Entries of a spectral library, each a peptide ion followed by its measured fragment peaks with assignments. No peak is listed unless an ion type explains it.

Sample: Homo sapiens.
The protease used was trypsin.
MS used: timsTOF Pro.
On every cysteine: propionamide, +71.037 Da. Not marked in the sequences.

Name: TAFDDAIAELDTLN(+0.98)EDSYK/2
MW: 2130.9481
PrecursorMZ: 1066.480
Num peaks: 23
397.212 11 y3+
435.189 13 b4+
512.235 14 y4+
532.205 23 b5-H2O+
550.217 32 b5+
603.242 48 b6-H2O+
621.253 100 b6+
624.242 9 y5-NH3+
706.337 33 a7+
716.318 11 b7-H2O+
734.333 50 b7+
756.303 57 y6+
787.362 18 b8-H2O+
805.376 10 b8+
869.383 14 y7+
934.413 17 b9+
970.441 15 y8+
1057.484 15 parent-H2O++
1085.463 39 y9+
1198.542 21 y10+
1263.577 9 b12+
1398.621 47 y12+
1511.691 9 y13+
Estimated confidence: 95%

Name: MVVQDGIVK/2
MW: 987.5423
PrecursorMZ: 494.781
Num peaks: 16
203.120 4 a2+
228.136 5 internal-VQ
231.116 4 b2+
286.139 10 internal-DGI
301.117 6 internal-QDG
359.272 4 y3+
385.210 8 internal-DGIV
400.184 15 internal-VQDG
414.199 8 internal-QDGI
416.289 10 y4+
531.315 35 y5+
641.360 7 y6-H2O+
642.352 24 y6-NH3+
659.371 40 y6+
758.442 100 y7+
857.508 22 y8+
Estimated confidence: 99%